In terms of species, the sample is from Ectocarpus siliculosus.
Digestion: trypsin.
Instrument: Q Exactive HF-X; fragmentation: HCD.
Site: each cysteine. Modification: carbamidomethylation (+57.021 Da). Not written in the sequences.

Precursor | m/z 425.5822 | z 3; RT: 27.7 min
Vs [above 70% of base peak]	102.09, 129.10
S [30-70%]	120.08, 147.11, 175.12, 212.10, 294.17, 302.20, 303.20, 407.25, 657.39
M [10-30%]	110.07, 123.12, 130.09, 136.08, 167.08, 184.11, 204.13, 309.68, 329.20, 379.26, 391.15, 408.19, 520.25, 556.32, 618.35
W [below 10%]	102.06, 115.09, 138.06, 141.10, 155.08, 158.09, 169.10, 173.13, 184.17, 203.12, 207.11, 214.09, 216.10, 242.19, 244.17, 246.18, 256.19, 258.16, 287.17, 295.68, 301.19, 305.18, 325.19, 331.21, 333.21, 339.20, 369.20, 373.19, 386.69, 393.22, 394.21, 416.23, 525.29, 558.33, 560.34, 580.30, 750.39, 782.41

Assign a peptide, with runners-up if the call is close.
RHIPNPNISVK
Probability: 99%
Runners-up: none in contention

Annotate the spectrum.
Imm-H 110.07; y1-H2O 129.10; y1-NH3 130.09; y1 147.11; b3++ 204.13; y2 246.18; b2 294.17; b5++ 309.68; internal-IPN 325.19; y6++ 329.20; y3 333.21; a3 379.26; b3 407.25; y5 560.34; b5 618.35; y6 657.39

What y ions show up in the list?
y1, y2, y3, y5 and y6.

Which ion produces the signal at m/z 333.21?
The ion at m/z 333.21 is y3, corresponding to the last 3 residues (SVK), charge 1+.